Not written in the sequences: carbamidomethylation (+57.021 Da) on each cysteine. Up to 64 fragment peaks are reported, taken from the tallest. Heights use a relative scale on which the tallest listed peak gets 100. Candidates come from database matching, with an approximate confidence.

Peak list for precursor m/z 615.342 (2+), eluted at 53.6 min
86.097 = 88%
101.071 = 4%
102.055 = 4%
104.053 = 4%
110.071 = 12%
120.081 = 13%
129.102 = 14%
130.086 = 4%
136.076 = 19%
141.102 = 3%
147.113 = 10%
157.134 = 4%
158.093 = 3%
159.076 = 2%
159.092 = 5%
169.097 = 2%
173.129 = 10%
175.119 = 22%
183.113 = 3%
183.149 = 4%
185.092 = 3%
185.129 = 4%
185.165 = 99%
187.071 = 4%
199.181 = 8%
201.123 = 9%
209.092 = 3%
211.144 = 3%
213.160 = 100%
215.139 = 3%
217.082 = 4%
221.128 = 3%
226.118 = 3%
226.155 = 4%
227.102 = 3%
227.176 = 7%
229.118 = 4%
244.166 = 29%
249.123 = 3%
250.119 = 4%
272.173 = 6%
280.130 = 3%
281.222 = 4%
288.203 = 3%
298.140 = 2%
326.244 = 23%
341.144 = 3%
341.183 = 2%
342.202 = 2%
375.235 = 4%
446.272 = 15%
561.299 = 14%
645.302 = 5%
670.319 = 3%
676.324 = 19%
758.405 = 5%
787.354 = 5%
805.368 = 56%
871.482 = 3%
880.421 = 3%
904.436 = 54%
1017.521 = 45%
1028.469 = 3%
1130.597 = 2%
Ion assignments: 213.160 = b2 | 185.165 = a2 | 86.097 = imm. L/I | 805.368 = y7 | 904.436 = y8 | 1017.521 = y9 | 326.244 = b3 | 175.119 = y1 | 676.324 = y6 | 446.272 = y4 | 561.299 = y5 | 173.129 = int. SL-CO | 201.123 = int. SL | 199.181 = int. LL-CO | 227.176 = int. LL | 787.354 = y7-H2O | 102.055 = imm. E | 375.235 = y3 | 187.071 = int. DA | 229.118 = int. VE | 158.093 = y1-NH3 | 288.203 = y2 | 183.113 = int. SL-H2O | 1130.597 = y10 | 159.076 = int. AS | 342.202 = int. LVE
Suggested sequence: VLLVEDDASLR
Assignment confidence: 99%
Monoisotopic mass: 1228.6663 Da
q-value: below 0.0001
Source protein: Response regulator (MXAN_3738, Q1D601)
Protein's organism: Myxococcus xanthus
Residues the ladder does not order: none

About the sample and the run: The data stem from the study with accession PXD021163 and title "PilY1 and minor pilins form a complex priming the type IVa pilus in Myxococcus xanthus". The sample analysed here came from Myxococcus xanthus DK 1622. The protein sample was treated with trypsin for digestion. Instrument used: Q Exactive.